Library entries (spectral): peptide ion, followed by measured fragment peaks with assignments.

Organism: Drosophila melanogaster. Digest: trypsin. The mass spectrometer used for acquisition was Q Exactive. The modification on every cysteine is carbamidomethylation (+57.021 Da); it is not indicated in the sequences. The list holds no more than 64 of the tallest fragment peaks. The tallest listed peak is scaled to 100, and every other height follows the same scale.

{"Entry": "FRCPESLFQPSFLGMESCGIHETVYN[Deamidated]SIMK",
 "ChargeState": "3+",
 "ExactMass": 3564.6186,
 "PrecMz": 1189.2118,
 "peaks": [[278.1526,37,"y2"],[304.1754,6,"b2"],[332.1605,7,"internal-PSF"],[366.1380,7],[391.2360,11,"y3"],[464.2071,8,"b3"],[478.2684,51,"y4"],[583.2742,7,"b9^2"],[593.2956,34,"y5"],[611.7921,16,"y10^2"],[690.2998,10,"b5"],[756.3600,25,"y6"],[777.3423,10,"b6"],[820.3751,10,"y14^2"],[855.4284,11,"y7"],[890.4164,27,"b7"],[956.4744,19,"y8"],[978.9323,9,"y17^2"],[979.4311,11,"y17^2+i"],[1037.4854,31,"b8"],[1085.5204,18,"y9"],[1137.5522,12,"a9"],[1165.5447,100,"b9"],[1183.5487,18,"precursor-17^3"],[1201.0557,18,"y21^2"],[1221.5940,9],[1222.5793,33,"y10"],[1241.0732,7,"b21^2"],[1241.5627,17],[1256.5771,6,"y22-17^2"],[1305.5916,9,"b22^2"],[1347.6025,7,"b23-17^2"],[1349.6248,10,"b11"],[1356.6117,13],[1392.6740,16,"y12"],[1397.1359,10,"b24-17^2"],[1405.6428,7,"b24^2"],[1406.1393,19,"b24^2+i"],[1487.1898,7,"b25^2"],[1487.6742,19],[1496.6956,15,"b12"],[1544.6912,12,"b26^2"],[1545.1876,35,"b26^2+i"],[1552.7158,10,"y13"],[1579.7048,14,"b27-17^2"],[1588.2074,6,"b27^2"],[1588.7081,15,"b27^2+i"],[1609.7802,15,"b13"],[1610.7811,16,"b13+i"],[1639.7534,16,"y14"],[1645.2460,13],[1666.8098,9,"b14"],[1710.7668,13],[1768.7935,12,"y15"],[1798.8376,7],[1899.8473,7,"y16"],[1900.8246,6],[1924.8151,7],[1926.8961,12,"b16"],[1956.8630,21,"y17"],[2069.9368,7,"y18"],[2344.0454,9,"b20"],[2345.0547,18,"b20+i"],[2401.0886,9,"y21"]]}
Probability correct: 0.99